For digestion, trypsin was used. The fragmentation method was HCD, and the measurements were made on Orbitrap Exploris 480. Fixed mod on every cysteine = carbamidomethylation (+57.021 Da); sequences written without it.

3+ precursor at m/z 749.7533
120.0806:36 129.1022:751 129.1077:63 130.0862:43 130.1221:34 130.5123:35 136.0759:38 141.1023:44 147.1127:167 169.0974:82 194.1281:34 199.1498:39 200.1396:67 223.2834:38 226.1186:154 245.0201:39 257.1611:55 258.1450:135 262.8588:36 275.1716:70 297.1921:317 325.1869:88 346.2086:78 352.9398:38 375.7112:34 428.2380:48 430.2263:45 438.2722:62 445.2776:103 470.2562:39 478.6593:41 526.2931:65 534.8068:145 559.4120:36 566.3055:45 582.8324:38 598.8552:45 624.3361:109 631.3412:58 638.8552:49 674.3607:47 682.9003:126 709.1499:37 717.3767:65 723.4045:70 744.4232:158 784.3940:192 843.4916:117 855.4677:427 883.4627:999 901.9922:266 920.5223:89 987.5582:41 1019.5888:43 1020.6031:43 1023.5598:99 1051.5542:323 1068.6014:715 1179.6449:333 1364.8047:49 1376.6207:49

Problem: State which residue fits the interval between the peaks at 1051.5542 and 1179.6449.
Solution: Gap of 128.0907 observed, consistent with residue mass 128.0950 for lysine (K).

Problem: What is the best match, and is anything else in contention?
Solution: LGREEAAGVPAKPQVLADVAQK
Posterior probability: 0.99

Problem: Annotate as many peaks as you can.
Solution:
129.1022  y1-H2O
130.0862  y1-NH3
141.1023  internal-PA-CO
147.1127  y1
169.0974  internal-PA
200.1396  internal-AK
226.1186  internal-PQ
257.1611  y2-H2O
258.1450  y2-NH3
275.1716  y2
297.1921  internal-PAK
325.1869  internal-PQV
346.2086  y3
438.2722  internal-PQVL
445.2776  y4
526.2931  y10-NH3++
534.8068  y10++
598.8552  y11++
624.3361  internal-PQVLAD
631.3412  y6
638.8552  b13++
682.9003  y13++
744.4232  y7
784.3940  b8
843.4916  y8
855.4677  a9
883.4627  b9
901.9922  b18++
1023.5598  a11
1051.5542  b11
1068.6014  y10
1179.6449  b12

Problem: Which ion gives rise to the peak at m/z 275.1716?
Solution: m/z 275.1716: y2, the last 2 residues (QK), charge 1+.

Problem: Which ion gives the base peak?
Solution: The ion at m/z 883.4627 is b9, corresponding to the first 9 residues (LGREEAAGV), charge 1+.

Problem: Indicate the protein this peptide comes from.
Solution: Protein PTCD3 homolog, mitochondrial-like (LOC113508484, A0A7E5X4M0), residues 595 to 616.